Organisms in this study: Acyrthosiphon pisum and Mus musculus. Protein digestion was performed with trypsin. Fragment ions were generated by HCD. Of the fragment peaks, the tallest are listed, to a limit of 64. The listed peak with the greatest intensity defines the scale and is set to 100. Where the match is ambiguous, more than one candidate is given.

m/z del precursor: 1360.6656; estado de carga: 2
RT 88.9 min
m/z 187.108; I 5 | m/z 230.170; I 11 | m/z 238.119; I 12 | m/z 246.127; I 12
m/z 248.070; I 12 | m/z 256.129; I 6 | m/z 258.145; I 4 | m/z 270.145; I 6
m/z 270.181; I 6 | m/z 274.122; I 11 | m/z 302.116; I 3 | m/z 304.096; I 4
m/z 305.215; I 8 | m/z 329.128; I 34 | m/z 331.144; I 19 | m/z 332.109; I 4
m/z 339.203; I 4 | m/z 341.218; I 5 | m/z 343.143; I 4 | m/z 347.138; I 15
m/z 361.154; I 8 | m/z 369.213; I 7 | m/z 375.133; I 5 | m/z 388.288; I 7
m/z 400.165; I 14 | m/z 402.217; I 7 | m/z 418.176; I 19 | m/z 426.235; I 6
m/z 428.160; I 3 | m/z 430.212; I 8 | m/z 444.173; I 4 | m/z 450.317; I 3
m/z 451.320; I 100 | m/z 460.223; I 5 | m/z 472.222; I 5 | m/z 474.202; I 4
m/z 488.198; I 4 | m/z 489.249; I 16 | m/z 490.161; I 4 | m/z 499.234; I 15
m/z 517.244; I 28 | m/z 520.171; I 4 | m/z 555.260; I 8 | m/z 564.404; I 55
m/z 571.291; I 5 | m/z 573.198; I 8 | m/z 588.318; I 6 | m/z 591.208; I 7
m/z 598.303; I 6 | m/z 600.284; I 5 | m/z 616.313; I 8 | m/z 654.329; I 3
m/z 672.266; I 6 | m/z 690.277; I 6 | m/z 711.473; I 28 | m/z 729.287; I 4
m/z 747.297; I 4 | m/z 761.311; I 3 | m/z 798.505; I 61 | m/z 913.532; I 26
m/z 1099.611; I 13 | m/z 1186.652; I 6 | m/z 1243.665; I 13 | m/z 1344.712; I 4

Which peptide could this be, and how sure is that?
VSC[Carbamidomethyl]LGVTDDGMAVATGSWDSFLK[TMTpro]
Estimated confidence: almost certain, 99%

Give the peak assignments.
| m/z | ion |
|---|---|
| 451.320 | y1 +K[TMTpro] |
| 564.404 | y2 +L |
| 711.473 | y3 +F |
| 798.505 | y4 +S |
| 913.532 | y5 +D |
| 1099.611 | y6 +W |
| 1186.652 | y7 +S |
| 1243.665 | y8 +G |
| 1344.712 | y9 +T |
| 187.108 | b2 +VS |
| 347.138 | b3 +C[Carbamidomethyl] |
| 460.223 | b4 +L |
| 517.244 | b5 +G |
| 616.313 | b6 +V |
| 329.128 | b3-H2O |
| 499.234 | b5-H2O |
| 598.303 | b6-H2O |
| 489.249 | a5 |
| 588.318 | a6 |
| 246.127 | int(C[Carbamidomethyl]L-CO) |
| 248.070 | int(SC[Carbamidomethyl]) |
| 258.145 | int(GVT) |
| 270.181 | int(LGV) |
| 274.122 | int(C[Carbamidomethyl]L) |
| 302.116 | int(WD) |
| 304.096 | int(DGM) |
| 331.144 | int(C[Carbamidomethyl]LG) |
| 332.109 | int(TDD) |
| 343.143 | int(SC[Carbamidomethyl]L-H2O) |
| 361.154 | int(SC[Carbamidomethyl]L) |
| 375.133 | int(DGMA) |
| 418.176 | int(SC[Carbamidomethyl]LG) |
| 430.212 | int(C[Carbamidomethyl]LGV) |
| 305.215 | cleaved tag |

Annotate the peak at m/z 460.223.
It is b4 at m/z 460.223: the first 4 residues (VSCL), charge 1+.